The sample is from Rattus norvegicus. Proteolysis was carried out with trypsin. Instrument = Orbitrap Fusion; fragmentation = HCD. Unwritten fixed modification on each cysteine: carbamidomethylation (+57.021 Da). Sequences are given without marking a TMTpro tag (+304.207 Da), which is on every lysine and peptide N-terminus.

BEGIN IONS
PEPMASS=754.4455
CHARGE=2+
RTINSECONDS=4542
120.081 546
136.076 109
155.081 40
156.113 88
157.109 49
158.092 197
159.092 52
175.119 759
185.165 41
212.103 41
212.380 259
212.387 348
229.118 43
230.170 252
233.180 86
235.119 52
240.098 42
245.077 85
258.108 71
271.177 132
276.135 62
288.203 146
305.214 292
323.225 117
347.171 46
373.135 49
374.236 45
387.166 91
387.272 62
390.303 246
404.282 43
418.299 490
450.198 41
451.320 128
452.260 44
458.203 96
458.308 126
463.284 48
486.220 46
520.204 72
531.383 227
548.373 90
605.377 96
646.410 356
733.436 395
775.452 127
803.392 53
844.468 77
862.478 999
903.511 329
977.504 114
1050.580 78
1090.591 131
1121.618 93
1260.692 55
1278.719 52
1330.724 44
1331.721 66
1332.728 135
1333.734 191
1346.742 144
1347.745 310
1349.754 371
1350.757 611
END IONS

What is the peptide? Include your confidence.
LLDEQFAVLR, high

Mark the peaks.
120.08 -> imm. F | 157.11 -> y1-H2O | 158.09 -> y1-NH3 | 175.12 -> y1 | 229.12 -> internal-LD | 240.10 -> internal-EQ-H2O | 245.08 -> internal-DE | 258.11 -> internal-EQ | 271.18 -> y2-NH3 | 276.14 -> internal-QF | 288.20 -> y2 | 305.21 -> cleaved tag | 347.17 -> internal-QFA | 373.14 -> internal-DEQ | 387.27 -> y3 | 390.30 -> a1 | 418.30 -> b1 | 458.31 -> y4 | 486.22 -> internal-LDEQ | 520.20 -> internal-DEQF | 531.38 -> b2 | 605.38 -> y5 | 646.41 -> b3 | 733.44 -> y6 | 775.45 -> b4 | 844.47 -> y7-H2O | 862.48 -> y7 | 903.51 -> b5 | 977.50 -> y8 | 1050.58 -> b6 | 1090.59 -> y9 | 1121.62 -> b7

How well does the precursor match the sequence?
Referenced to the computed m/z of 754.4438, the error is +2.2 ppm.

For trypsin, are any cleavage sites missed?
No.